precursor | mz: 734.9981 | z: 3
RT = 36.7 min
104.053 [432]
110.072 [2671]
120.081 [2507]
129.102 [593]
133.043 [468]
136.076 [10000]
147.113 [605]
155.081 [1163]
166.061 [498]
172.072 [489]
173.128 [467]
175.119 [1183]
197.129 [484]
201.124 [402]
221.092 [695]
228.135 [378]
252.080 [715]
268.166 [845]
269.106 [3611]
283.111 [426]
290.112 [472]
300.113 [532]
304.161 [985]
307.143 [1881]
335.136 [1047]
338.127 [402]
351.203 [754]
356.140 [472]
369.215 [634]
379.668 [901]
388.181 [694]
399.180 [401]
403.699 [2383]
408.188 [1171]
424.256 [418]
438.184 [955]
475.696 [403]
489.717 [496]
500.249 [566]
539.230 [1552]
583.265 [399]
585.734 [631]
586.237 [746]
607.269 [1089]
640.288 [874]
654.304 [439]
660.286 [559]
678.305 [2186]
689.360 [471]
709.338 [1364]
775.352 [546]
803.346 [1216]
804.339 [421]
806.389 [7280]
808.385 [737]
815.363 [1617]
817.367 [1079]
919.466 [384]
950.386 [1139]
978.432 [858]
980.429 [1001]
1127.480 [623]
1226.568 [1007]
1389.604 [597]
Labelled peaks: y1 +K = 147.113 | y2 +C(cam) = 307.143 | y3 +M = 438.184 | y4 +T = 539.230 | y6 +GL = 709.338 | y7 +P = 806.389 | y7++ = 403.699 | y8 +L = 919.466 | b2 +MH = 269.106 | b3 +S = 356.140 | b5 +IN = 583.265 | b6 +G = 640.288 | b7 +Y = 803.346 | b8 +M(ox) = 950.386 | b8++ = 475.696 | b10++ +YG = 585.734 | y1-H2O = 129.102 | b3-H2O = 338.127 | a7 = 775.352 | internal-PG = 155.081 | internal-NG = 172.072 | internal-SI-CO = 173.128 | internal-SI = 201.124 | internal-GY = 221.092 | internal-IN = 228.135 | internal-LPG = 268.166 | internal-NGY = 335.136 | internal-PGLT = 369.215 | internal-PGLTM = 500.249 | internal-PGLTMC(cam) = 660.286 | imm. M = 104.053 | imm. H = 110.072 | imm. C(cam) = 133.043 | imm. Y = 136.076 | b10++ isotope = 586.237
Proposed sequence: MHSINGYM(ox)YGNLPGLTMC(cam)K
How sure: confident
Alternatives: -
Modified residues: oxidation on M8 and carbamidomethylation on C18
Precursor error: -0.3 ppm
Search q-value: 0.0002
From protein: ferroxidase (cp, A0A1S3KL83)
Residues: 674-692
Precursor neutral mass: 2201.972 Da

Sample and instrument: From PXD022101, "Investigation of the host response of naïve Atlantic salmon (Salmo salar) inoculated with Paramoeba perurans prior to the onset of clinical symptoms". Derived from Salmo salar. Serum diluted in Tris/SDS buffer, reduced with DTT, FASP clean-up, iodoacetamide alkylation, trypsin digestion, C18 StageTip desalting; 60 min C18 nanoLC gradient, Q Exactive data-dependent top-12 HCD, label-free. Sample details: material: blood serum. Proteins were cut into peptides with trypsin. For these measurements the instrument was Q Exactive and fragmentation was done by HCD.